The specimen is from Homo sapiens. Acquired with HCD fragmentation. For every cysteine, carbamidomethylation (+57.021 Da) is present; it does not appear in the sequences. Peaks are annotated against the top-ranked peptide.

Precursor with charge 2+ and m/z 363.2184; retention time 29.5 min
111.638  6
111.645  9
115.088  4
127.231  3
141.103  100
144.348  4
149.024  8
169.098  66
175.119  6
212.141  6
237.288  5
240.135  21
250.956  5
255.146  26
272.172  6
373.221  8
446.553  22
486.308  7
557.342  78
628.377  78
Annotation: {"141.103": "a2", "557.342": "y5", "628.377": "y6", "169.098": "b2", "255.146": "y2-NH3", "240.135": "b3", "373.221": "y3", "486.308": "y4", "175.119": "y1", "272.172": "y2", "212.141": "a3"}
Candidate peptides:
1. PAALTPR: 0.99
Mods: none
Formula: C32H56N10O9
Calculated mass: 724.4232 Da
Error: -1.3 ppm
Bond coverage: 6 of 6
Observed mass: 724.422 Da
Residues the ladder does not order: none